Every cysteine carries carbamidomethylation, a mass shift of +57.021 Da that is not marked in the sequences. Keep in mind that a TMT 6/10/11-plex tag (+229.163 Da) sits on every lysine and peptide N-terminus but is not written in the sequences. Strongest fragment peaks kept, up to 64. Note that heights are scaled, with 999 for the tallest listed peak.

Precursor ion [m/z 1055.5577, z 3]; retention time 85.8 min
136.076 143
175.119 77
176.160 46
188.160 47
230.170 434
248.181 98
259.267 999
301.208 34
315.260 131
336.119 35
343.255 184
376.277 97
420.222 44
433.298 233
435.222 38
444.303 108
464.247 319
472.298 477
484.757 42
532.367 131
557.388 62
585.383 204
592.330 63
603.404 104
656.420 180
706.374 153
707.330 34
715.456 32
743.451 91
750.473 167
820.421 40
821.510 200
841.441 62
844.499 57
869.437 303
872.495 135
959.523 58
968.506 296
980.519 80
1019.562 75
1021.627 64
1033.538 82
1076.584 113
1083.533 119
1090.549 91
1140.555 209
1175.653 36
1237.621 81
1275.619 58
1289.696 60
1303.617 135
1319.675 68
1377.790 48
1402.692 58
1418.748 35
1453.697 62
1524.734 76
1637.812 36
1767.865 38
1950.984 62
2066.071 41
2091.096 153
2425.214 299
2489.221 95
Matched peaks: y1+ +K at 376.28, y2+ +G at 433.30, y3+ +V at 532.37, y4+ +A at 603.40, y5+ +F at 750.47, y6+ +A at 821.51, y8+ +SI at 1021.63, y12+ at 1377.79, b1+ +A at 301.21, b3+ +YQ at 592.33, b4+ +N at 706.37, b5+ +Y at 869.44, b6+ +V at 968.51, b7+ +D at 1083.53, b8+ +G at 1140.56, b9+ +Y at 1303.62, b10+ +V at 1402.69, a5+ at 841.44, a9+ at 1275.62, int(DGY) at 336.12, imm(Y) at 136.08, whole tag at 230.17
Proposed sequence: AYQNYVDGYVVATNPSTASIAFAVGK (99%)
Modified residues: only the fixed ones; Calculated mass: 3163.6596 Da; Share of listed intensity explained: 38%; Bond coverage: 17 of 25; Neutral mass: 3163.651 Da
Likely also present: LEIASEFGVNLGADTTSR (2+, m/z 1055.06): y1+ at 175.12, y4+ at 464.25, b2+ at 472.30, b3+ at 585.38, b4+ at 656.42, y7+ at 707.33, b5+ at 743.45, y8+ at 820.42, b6+ at 872.50, b7+ at 1019.56, b8+ at 1076.58, y11+ at 1090.55, b9+ at 1175.65, y12+ at 1237.62, b10+ at 1289.70, y14+ at 1453.70, y15+ at 1524.73, y16+ at 1637.81

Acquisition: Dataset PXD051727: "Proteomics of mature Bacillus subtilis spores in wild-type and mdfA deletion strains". In terms of species, the sample is from Bacillus subtilis PY79. Sample conditions: strain: PY79; material: mature spores; extract: high pH reversed-phase peptide fraction; fraction: 5. Proteolytic enzyme: trypsin. MS used: Orbitrap Fusion.